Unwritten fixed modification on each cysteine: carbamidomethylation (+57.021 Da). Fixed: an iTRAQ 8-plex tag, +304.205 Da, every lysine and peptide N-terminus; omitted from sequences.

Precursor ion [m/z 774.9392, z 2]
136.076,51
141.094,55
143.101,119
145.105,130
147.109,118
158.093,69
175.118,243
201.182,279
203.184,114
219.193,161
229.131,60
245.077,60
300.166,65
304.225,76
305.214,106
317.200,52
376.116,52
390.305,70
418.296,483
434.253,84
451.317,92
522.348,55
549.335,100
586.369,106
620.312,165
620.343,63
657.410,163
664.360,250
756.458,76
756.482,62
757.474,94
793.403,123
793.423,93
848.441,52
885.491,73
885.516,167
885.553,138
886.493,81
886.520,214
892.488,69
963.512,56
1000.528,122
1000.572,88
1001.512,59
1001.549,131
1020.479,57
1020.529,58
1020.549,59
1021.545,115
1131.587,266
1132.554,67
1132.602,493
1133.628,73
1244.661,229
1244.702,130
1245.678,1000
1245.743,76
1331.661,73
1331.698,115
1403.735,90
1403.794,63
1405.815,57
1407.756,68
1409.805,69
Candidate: LMDEVAGIVAAR - firm, 99%
PTMs: only the fixed ones; Molecular formula: C60[13C]7H117N18[15N]O20S; Intensity explained: 34%; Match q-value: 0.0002; Residues whose order the peaks leave open: V9-A11
Peak annotations: 175.118 y(1) +R, 586.369 y(6), 657.410 y(7) +A, 756.482 y(8) +V, 885.516 y(9) +E, 1000.528 y(10) +D, 1131.587 y(11) +M, 418.296 b(1) +L, 549.335 b(2) +M, 664.360 b(3) +D, 793.403 b(4) +E, 892.488 b(5) +V, 963.512 b(6) +A, 1020.529 b(7) +G, 1133.628 b(8) +I, 158.093 y(1)-NH3, 229.131 y(2)-NH3, 300.166 y(3)-NH3, 434.253 y(9)-H2O(2+), 390.305 a(1), 376.116 internal-MDE, 305.214 cleaved tag

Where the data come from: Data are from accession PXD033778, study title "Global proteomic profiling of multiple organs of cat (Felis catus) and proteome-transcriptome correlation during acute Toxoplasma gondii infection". The sample under study is from Felis catus. Conditions of this sample: time: 7 days post-infection. The proteins were cleaved with trypsin. Recorded on TripleTOF 5600.